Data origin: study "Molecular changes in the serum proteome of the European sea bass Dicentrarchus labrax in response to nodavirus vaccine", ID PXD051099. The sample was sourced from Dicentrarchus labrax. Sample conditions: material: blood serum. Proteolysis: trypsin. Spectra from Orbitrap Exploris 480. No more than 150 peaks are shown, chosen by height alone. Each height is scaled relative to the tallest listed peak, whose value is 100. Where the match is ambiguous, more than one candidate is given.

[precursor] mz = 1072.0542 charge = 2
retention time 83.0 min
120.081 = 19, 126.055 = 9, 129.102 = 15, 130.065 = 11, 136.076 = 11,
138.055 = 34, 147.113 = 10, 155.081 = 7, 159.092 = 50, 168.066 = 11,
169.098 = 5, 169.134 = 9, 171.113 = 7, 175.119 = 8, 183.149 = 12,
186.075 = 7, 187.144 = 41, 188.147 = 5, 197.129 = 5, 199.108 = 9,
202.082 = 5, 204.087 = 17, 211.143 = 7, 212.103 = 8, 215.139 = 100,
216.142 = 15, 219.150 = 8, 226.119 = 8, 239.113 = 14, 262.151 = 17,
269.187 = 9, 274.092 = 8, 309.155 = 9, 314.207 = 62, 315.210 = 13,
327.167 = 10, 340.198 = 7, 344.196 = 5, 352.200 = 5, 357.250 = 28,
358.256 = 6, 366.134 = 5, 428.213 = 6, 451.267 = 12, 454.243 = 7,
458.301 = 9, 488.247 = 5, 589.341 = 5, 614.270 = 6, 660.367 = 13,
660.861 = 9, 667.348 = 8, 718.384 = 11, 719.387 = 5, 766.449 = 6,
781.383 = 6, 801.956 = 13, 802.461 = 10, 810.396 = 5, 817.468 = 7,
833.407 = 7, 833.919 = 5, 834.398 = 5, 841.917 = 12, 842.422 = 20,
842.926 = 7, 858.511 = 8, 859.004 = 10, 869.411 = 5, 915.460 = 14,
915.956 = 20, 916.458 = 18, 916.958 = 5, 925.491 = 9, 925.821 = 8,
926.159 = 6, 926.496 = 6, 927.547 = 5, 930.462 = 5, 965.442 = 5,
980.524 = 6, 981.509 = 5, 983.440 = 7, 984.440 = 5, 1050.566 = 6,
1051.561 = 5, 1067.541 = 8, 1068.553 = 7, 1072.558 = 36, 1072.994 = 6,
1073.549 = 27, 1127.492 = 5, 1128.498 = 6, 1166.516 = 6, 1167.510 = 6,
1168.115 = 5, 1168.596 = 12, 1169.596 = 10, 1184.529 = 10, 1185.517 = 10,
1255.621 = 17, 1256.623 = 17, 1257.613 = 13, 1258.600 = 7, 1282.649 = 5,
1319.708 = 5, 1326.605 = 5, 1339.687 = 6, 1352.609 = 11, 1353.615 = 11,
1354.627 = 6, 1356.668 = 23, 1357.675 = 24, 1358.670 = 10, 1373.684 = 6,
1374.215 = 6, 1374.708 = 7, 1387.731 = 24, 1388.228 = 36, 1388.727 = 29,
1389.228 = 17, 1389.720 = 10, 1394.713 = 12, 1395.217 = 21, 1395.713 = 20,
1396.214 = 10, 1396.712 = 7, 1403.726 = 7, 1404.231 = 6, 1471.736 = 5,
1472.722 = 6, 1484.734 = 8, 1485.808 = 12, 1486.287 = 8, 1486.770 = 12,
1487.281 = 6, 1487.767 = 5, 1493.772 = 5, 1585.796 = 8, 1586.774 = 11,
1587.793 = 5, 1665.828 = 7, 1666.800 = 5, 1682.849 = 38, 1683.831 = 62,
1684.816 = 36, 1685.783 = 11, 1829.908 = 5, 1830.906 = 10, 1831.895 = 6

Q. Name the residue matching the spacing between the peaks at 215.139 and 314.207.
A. The difference is 99.068, which corresponds to valine (V), residue mass 99.068.

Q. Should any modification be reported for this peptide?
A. None.

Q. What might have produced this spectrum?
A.
1. TLVFPTQTSTSYVEMTPLK (confident)

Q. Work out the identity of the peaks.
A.
y1 147.113
y3 357.250
y4 458.301
y5 589.341
y6 718.384
y8 980.524
y9 1067.541
y10 1168.596
y11 1255.621
y12 1356.668
y13 1484.734
y14 1585.796
y15 1682.849
y15++ 841.917
y16 1829.908
y16++ 915.460
b2 215.139
b3 314.207
b15 1685.783
y1-H2O 129.102
y15-NH3 1665.828
y15-NH3++ 833.407
b2-H2O 197.129
a2 187.144
internal-PTQ-H2O 309.155
internal-PTQ 327.167
internal-VFP 344.196
internal-PTQT 428.213
imm. F 120.081
imm. Y 136.076
a2 13C 188.147
b2 13C 216.142
b3 13C 315.210
y3 13C 358.256
y6 13C 719.387
y15++ 13C 842.422
y15++ 13C2 842.926
y16++ 13C 915.956
y16++ 13C2 916.458
y16++ 13C3 916.958
y9 13C 1068.553
y10 13C 1169.596
y11 13C 1256.623
y12 13C 1357.675
y12 13C2 1358.670
y16 13C 1830.906
y16 13C2 1831.895

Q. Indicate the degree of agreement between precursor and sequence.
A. Computed m/z 1072.0532, giving +0.9 ppm error.

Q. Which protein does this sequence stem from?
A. Pentraxin family member (LOC127356677, A0A8P4GGZ5), residues 37 to 55; the same sequence is also encoded elsewhere (other genes: 1).

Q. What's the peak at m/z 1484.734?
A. The ion y13 gives the peak at m/z 1484.734; it corresponds to the last 13 residues (QTSTSYVEMTPLK), charge 1+.

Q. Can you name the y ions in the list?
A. y1, y3, y4, y5, y6, y8, y9, y10, y11, y12, y13, y14, y15 and y16.